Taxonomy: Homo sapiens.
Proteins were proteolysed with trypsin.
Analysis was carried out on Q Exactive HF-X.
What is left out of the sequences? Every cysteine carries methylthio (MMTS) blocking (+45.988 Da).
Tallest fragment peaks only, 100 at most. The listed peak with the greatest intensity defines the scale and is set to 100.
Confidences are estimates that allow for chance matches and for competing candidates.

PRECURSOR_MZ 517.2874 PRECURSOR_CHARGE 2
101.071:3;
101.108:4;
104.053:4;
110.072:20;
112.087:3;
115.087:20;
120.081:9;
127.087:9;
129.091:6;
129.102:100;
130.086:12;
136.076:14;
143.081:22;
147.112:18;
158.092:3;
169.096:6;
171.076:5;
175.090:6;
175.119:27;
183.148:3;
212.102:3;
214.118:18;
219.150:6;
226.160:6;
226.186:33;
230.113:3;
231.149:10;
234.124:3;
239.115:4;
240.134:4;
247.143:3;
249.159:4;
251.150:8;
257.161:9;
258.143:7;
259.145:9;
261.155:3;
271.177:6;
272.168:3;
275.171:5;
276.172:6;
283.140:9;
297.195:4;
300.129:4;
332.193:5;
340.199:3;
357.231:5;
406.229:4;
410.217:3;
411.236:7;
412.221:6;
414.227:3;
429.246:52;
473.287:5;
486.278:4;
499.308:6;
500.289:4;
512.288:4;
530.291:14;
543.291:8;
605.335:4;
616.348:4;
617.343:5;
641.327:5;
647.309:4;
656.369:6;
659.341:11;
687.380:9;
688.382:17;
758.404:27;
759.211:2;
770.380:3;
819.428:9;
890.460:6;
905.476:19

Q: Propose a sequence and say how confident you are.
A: KFVETPGQK [confident, 99%]

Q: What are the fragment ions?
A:
- Imm-Q, 101.071
- a1, 101.108
- Imm-F, 120.081
- y1-H2O, 129.102
- y1-NH3, 130.086
- y1, 147.112
- y2-H2O, 257.161
- y2-NH3, 258.143
- b2-NH3, 259.145
- y2, 275.171
- b2, 276.172
- PGQ internal, 283.140
- y3, 332.193
- b3-H2O, 357.231
- y4-H2O, 411.236
- y4-NH3, 412.221
- y4, 429.246
- b4-H2O, 486.278
- y5-H2O, 512.288
- y5, 530.291
- b5, 605.335
- y6-H2O, 641.327
- y6, 659.341
- y7, 758.404
- y8, 905.476

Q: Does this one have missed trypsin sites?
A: Missed cleavages: 1; C-terminal to K1.

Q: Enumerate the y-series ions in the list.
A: y1, y2, y3, y4, y5, y6, y7 and y8.